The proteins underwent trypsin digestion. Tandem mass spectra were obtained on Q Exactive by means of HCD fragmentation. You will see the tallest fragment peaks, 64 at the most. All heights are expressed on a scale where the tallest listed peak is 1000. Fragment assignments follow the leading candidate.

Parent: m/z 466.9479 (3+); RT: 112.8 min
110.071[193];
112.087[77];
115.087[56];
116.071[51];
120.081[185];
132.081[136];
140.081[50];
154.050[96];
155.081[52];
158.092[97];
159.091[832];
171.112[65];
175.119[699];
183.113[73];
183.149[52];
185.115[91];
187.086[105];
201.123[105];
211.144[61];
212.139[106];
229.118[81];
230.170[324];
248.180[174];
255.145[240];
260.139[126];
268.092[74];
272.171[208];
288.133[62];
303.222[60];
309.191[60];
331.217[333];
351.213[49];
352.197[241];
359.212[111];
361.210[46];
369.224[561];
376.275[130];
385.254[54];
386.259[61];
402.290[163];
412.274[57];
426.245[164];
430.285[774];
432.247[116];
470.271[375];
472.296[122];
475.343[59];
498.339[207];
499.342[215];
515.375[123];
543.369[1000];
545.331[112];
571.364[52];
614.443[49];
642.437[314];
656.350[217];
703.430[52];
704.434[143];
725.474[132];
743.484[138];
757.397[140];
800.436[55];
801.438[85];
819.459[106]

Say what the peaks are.
y1 = 175.119 | y2 = 272.171 | y3 = 369.224 | y3++ = 185.115 | y4 = 470.271 | y5 = 656.350 | y6 = 757.397 | b1 = 331.217 | b2 = 430.285 | b3 = 543.369 | b4 = 642.437 | b5 = 743.484 | y1-NH3 = 158.092 | y2-NH3 = 255.145 | y3-H2O = 351.213 | y3-NH3 = 352.197 | b2-H2O = 412.274 | b5-H2O = 725.474 | a1 = 303.222 | a2 = 402.290 | a3 = 515.375 | a4 = 614.443 | internal VT-H2O = 183.113 | internal VT = 201.123 | internal TW-CO = 260.139 | internal TW = 288.133 | immonium R-NH3 = 112.087 | immonium W = 159.091 | whole tag = 230.170

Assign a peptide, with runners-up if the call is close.
(tmt)-TVLVTWTPPR
Assignment confidence: secure

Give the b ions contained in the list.
b1, b2, b3, b4 and b5.

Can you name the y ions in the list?
y1, y2, y3, y4, y5 and y6.

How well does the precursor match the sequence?
The m/z should be 466.9484 in theory, so the error is -1.1 ppm.

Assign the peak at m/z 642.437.
The m/z 642.437 peak is b4, meaning the first 4 residues (TVLV), charge 1+.